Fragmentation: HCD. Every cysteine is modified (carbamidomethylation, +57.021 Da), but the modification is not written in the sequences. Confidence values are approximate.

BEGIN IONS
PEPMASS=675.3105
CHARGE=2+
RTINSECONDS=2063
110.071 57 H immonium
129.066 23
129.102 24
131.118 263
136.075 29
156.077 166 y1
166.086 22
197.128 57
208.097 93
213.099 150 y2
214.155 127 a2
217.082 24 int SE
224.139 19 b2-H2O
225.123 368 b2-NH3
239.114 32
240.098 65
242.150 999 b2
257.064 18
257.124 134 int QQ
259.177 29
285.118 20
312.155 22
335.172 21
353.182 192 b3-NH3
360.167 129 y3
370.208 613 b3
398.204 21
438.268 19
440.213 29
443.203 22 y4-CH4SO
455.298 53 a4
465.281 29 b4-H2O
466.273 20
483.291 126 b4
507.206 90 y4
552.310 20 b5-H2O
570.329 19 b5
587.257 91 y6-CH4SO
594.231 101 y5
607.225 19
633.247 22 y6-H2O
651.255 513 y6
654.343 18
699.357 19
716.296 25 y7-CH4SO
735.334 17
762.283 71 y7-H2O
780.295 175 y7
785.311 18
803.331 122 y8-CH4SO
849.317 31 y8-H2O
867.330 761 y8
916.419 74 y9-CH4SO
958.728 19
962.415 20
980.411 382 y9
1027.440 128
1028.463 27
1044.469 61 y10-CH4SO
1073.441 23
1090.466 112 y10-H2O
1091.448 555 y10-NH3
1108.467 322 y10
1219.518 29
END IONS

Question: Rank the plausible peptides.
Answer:
#1 IQQLSEGSM(ox)FGH (secure, 99%)

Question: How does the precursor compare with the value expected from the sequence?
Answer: By calculation the m/z is 675.3114, which means an error of -1.3 ppm.

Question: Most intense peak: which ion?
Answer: The ion at m/z 242.150 is b2, corresponding to the first 2 residues (IQ), charge 1+.

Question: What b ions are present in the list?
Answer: b2, b3, b4 and b5.